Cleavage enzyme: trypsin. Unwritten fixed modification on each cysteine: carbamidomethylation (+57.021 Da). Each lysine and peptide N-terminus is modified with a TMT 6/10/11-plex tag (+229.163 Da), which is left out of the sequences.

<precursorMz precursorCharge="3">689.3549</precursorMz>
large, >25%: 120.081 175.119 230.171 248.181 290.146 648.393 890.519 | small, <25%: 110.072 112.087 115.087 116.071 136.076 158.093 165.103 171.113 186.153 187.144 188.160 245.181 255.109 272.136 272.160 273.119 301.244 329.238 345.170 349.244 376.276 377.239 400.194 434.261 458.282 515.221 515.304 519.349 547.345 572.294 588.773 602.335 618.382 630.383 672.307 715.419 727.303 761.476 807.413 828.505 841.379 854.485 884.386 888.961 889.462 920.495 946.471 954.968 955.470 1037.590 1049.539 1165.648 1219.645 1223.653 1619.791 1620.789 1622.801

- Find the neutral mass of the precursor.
  It comes to 2065.043 Da, via (m/z − 1.00728) × 3.

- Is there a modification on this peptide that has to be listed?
  No modifications to list.

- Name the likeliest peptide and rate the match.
    FGLTIEFQPDRQDDR (almost certain)

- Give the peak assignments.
  112.087,imm(R-NH3)
120.081,imm(F)
158.093,y1-NH3
171.113,internal GL
175.119,y1
230.171,tag ion
272.136,y2-H2O
272.160,internal GLT
273.119,y2-NH3
290.146,y2
345.170,y5²⁺
349.244,a1
377.239,b1
400.194,internal DRQ
434.261,b2
515.221,y4-H2O
519.349,a3
547.345,b3
588.773,y9²⁺
630.383,b4-H2O
648.393,b4
672.307,y5-NH3
727.303,internal PDRQDD
761.476,b5
884.386,y7-NH3
888.961,b13²⁺
889.462,b13²⁺ isotope
890.519,b6
946.471,b14²⁺
1037.590,b7
1165.648,b8
Likely interfering peptide: VELGSIFNNR, 2+, precursor 689.39. Ions: b2 458.282, b5 715.419, y7 807.413, b6 828.505, y8 920.495, y9 1049.539